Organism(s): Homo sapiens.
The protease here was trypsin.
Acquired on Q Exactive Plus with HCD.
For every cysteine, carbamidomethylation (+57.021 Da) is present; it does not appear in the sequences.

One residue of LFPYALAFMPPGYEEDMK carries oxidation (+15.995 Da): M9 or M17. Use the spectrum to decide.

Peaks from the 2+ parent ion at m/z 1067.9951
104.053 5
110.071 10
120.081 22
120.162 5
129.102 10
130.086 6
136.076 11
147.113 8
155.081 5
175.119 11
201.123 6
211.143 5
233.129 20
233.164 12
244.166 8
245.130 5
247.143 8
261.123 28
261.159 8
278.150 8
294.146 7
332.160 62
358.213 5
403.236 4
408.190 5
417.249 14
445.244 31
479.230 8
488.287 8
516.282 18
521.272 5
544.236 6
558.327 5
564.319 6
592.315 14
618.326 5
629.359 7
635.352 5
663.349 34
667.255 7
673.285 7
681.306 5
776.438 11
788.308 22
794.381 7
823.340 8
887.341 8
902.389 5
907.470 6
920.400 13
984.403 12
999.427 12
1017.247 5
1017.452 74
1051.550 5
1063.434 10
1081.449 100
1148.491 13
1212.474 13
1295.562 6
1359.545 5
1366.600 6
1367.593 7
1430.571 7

The site that agrees with y7 at 887.341, y8 at 984.403 and y9 at 1081.449 is M17 and not M9. Position of the modification: M17. Written out: LFPYALAFMPPGYEEDM[+15.9949]K.

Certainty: high, 99%
Identified fragments: y9 (1081.449); y9-CH4SO (1017.452); PYA internal (332.160); PYALAF internal (663.349); PYAL internal (445.244); imm F (120.081); PYALA internal (516.282); b5 (592.315); y10 (1212.474); y10-CH4SO (1148.491); y8-CH4SO (920.400); a2 (233.164); y8 (984.403); b7 (776.438); imm Y (136.076); y1-H2O (129.102); y9-H2O (1063.434); y1 (147.113); y7-CH4SO (823.340); b2 (261.159); y7 (887.341); FPYA internal (479.230); y5 (667.255); y12 (1430.571); y2 (294.146); y12-CH4SO M+1 (1367.593); PPGYEE internal (673.285); PPGYE internal (544.236); y1-NH3 (130.086); y11-CH4SO (1295.562); a5 (564.319); y12-CH4SO (1366.600); FPY internal (408.190); b4 (521.272); imm M (104.053); b3 (358.213); y11 (1359.545)